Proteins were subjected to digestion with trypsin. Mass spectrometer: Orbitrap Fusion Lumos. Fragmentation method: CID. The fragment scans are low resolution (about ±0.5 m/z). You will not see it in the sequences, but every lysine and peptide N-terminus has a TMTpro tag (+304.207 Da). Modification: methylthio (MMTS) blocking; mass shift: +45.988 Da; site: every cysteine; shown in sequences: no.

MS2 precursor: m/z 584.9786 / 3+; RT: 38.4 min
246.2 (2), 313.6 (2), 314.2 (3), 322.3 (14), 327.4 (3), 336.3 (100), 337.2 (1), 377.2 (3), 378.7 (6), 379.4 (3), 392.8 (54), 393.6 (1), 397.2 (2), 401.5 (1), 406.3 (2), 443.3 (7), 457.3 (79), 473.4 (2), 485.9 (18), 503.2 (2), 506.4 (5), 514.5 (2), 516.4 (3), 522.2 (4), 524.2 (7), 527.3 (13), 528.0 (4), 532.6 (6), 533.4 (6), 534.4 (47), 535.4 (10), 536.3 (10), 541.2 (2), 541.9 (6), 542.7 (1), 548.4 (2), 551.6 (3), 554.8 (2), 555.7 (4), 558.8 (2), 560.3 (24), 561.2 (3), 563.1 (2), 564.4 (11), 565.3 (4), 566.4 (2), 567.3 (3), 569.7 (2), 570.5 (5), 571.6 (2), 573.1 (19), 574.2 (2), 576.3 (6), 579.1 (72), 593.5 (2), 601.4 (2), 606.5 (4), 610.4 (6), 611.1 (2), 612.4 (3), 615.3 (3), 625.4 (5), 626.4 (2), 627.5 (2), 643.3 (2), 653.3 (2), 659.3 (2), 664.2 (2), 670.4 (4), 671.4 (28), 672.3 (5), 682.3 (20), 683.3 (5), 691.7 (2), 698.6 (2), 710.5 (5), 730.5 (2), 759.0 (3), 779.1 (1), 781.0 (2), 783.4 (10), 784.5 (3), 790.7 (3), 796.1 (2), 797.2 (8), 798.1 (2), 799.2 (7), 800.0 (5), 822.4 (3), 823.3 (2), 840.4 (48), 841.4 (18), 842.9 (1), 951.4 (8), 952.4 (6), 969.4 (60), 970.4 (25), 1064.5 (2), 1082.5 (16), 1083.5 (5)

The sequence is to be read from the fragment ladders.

Since the precursor at m/z 584.9786 has charge 3+, its neutral mass is 1751.914 Da.

Reading the y ions from the C-terminus, with water plus a proton (19.018) as the start:
y ion 377.2: +358.2 = an open gap
y ion 524.2: +147.0 = F
y ion 625.4: +101.2 = T
y ion 682.3: +56.9 = G
y ion 783.4: +101.1 = T
y ion 840.4: +57.0 = G
y ion 969.4: +129.0 = E
y ion 1082.5: +113.1 = L/I
End of the y ladder to MH+: 670.4 = an open gap

Take a proton (1.007) as the start and read the b series from the N-terminus:
b1 406.3: +405.3 = T with the terminal +304.21
b2 534.4: +128.1 = Q
b3 671.4: +137.0 = H

Combined: TQHLEGTGTF[gap 358.2]. These steps give only the mass of each gap. L stands for leucine or isoleucine, which have the same mass.

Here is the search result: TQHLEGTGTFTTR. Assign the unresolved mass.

358.2 Da is TTR, whose residues add up to 358.196.
Its calculated mass is 1751.913 Da, and the precursor gives 1751.914.

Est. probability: 0.99
Identified fragments: [(336.3, "b3^2+"), (377.2, "y3"), (406.3, "b1"), (457.3, "b5^2+"), (485.9, "b6^2+"), (516.4, "b2-18"), (524.2, "y4"), (527.3, "b7-18^2+"), (534.4, "b2"), (535.4, "b2 iso1"), (579.1, "parent-18^3+"), (610.4, "y11^2+"), (615.3, "b9^2+"), (625.4, "y5"), (626.4, "y5 iso1"), (671.4, "b3"), (672.3, "b3 iso1"), (682.3, "y6"), (683.3, "y6 iso1"), (783.4, "y7"), (822.4, "y8-18"), (823.3, "y8-18 iso1"), (840.4, "y8"), (841.4, "y8 iso1"), (951.4, "y9-18"), (969.4, "y9"), (1082.5, "y10"), (1083.5, "y10 iso1")]